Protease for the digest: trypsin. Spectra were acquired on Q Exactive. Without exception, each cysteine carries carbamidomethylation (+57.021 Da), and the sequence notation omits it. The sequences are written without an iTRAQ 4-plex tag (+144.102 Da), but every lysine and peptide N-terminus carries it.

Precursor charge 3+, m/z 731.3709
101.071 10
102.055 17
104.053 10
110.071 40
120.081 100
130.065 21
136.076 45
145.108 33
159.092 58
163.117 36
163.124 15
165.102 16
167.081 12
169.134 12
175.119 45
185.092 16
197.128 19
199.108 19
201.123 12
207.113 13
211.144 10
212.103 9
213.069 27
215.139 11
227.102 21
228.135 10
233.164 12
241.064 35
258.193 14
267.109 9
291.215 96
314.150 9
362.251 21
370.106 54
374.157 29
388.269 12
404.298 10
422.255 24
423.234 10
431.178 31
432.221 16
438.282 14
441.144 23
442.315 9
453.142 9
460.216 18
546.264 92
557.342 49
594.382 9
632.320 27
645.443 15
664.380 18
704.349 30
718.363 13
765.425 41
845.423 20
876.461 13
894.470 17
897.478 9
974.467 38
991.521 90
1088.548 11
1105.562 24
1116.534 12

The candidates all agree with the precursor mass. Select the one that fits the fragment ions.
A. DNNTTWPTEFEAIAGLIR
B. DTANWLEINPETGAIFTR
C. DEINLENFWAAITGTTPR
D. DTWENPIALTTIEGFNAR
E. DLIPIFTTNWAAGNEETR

B = DTANWLEINPETGAIFTR.

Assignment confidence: 0.99
Marked peaks:
- 120.081: imm F
- 546.264: b(4)
- 991.521: y(9)
- 159.092: imm W
- 175.119: y(1)
- 765.425: y(7)
- 974.467: b(7)
- 145.108: cleaved tag
- 1105.562: y(10)
- 845.423: b(6)
- 664.380: y(6)
- 894.470: y(8)
- 102.055: imm E
- 432.221: b(3)
- 876.461: y(8)-H2O
- 423.234: y(3)